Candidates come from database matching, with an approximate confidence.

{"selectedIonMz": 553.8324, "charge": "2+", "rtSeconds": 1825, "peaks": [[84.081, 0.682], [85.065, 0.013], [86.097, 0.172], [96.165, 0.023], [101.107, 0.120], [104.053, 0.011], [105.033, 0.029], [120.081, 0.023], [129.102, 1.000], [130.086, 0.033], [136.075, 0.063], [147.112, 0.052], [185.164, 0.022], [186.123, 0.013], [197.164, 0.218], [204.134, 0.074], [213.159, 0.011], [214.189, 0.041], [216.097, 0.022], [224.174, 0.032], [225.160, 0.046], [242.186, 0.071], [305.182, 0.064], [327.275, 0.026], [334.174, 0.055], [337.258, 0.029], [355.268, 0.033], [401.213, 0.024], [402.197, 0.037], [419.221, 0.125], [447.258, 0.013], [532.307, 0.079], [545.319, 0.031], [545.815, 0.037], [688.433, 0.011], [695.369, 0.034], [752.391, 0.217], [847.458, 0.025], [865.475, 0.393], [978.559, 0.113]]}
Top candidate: KILGYINTGK
Probability correct: 0.99
Modifications: none
Elemental formula: C51H87N13O14
Error: +0.6 ppm
Explained intensity: 91%
Bonds covered: 9 of 9
Taxon: Homo sapiens
Measured neutral mass: 1105.650 Da
Order taken from the database: none
What each peak is: 84.081 -> immonium K-NH3; 86.097 -> immonium L/I; 101.107 -> a1; 129.102 -> y1-H2O; 130.086 -> y1-NH3; 136.075 -> immonium Y; 147.112 -> y1; 186.123 -> y2-H2O; 204.134 -> y2; 214.189 -> a2; 216.097 -> int(NT); 224.174 -> b2-H2O; 225.160 -> b2-NH3; 242.186 -> b2; 305.182 -> y3; 327.275 -> a3; 334.174 -> int(LGY); 337.258 -> b3-H2O; 355.268 -> b3; 401.213 -> y4-H2O; 402.197 -> y4-NH3; 419.221 -> y4; 447.258 -> int(ILGY); 532.307 -> y5; 545.319 -> parent-NH3 2+; 688.433 -> b6; 695.369 -> y6; 752.391 -> y7; 847.458 -> y8-H2O; 865.475 -> y8; 978.559 -> y9

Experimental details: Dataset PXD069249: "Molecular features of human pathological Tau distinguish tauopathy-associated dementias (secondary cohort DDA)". organism=Homo sapiens. Brain homogenised, sarkosyl-insoluble fraction isolated, FASP digestion with trypsin, C18 desalting; nanoLC (120 min gradient, C18) on Q Exactive, label-free DDA with HCD. Experimental condition: material: brain tissue, Brodmann area 39; extract: sarkosyl-insoluble fraction; clinical group: Pick's disease. Proteolysis was carried out with trypsin. Precursors were fragmented using HCD; instrument: Q Exactive HF.